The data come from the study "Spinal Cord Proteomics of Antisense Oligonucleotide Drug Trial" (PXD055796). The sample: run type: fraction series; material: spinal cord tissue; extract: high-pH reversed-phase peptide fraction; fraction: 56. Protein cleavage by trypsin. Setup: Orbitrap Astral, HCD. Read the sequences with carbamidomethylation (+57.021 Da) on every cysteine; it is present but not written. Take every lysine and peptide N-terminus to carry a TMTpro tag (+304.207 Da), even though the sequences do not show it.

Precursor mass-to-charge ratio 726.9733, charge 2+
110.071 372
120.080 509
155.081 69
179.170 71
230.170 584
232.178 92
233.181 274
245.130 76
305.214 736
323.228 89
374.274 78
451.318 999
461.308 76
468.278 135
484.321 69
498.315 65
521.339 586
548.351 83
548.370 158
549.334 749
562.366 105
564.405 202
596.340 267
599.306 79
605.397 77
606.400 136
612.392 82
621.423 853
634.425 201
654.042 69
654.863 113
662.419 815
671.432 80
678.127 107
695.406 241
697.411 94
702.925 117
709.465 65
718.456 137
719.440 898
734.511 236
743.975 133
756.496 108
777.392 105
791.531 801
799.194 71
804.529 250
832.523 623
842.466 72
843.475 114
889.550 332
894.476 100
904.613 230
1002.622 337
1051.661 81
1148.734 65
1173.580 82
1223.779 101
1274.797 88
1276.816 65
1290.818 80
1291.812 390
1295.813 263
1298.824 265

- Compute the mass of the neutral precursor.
  First m/z − 1.00728, then × 2: 1451.932 Da.

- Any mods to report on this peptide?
  No modification to report.

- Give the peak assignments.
  451.318 y1 +K, 564.405 y2 +L, 621.423 y3 +G, 734.511 y4 +I, 791.531 y5 +G, 904.613 y6 +L, 549.334 b2 +PF, 662.419 b3 +L, 719.440 b4 +G, 832.523 b5 +I, 889.550 b6 +G, 1002.622 b7 +L, 374.274 a1, 521.339 a2, 634.425 a3, 804.529 a5, 718.456 parent-NH3(2+), 120.080 imm. F, 305.214 cleaved tag

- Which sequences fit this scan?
  1. PFLGIGLK | 0.99

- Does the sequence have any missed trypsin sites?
  There are none.

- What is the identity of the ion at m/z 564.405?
  The signal at m/z 564.405 is annotated y2: the last 2 residues (LK), charge 1+.